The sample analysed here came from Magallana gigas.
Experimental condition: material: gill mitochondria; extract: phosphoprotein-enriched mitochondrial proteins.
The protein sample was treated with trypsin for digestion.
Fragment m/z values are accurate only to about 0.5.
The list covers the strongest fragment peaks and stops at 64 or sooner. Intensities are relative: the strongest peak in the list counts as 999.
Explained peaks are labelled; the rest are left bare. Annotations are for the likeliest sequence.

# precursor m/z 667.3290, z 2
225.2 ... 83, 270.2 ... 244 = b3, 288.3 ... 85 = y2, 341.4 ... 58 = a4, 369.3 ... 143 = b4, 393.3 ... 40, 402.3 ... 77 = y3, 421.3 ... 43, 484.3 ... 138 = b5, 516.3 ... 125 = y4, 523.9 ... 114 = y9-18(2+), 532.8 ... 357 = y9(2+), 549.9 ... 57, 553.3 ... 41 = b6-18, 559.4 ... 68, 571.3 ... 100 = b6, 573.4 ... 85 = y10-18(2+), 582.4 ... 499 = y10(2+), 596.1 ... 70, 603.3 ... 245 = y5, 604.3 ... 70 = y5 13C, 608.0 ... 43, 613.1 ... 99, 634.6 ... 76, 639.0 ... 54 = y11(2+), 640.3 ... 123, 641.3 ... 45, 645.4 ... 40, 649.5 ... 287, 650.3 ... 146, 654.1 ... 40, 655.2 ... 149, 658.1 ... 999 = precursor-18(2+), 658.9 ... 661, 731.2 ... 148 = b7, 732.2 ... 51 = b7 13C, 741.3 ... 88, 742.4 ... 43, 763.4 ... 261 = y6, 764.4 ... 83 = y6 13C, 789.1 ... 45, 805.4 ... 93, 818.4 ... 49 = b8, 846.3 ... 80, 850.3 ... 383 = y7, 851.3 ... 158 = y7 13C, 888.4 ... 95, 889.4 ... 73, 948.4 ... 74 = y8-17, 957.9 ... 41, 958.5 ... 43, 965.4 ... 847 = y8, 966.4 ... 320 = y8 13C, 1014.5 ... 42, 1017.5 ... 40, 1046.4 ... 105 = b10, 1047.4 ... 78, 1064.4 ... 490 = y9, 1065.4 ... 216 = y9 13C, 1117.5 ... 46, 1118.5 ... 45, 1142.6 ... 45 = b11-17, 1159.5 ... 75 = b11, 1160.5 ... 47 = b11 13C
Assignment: GLVVDSC[Carbamidomethyl]SNNLR, probability 0.99
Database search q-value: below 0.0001
Protein: G-protein coupled receptors family 3 profile domain-containing protein (A0A8W8K829)
Residues: 77-88
Taxon: Magallana gigas
Precursor neutral mass: 1332.643 Da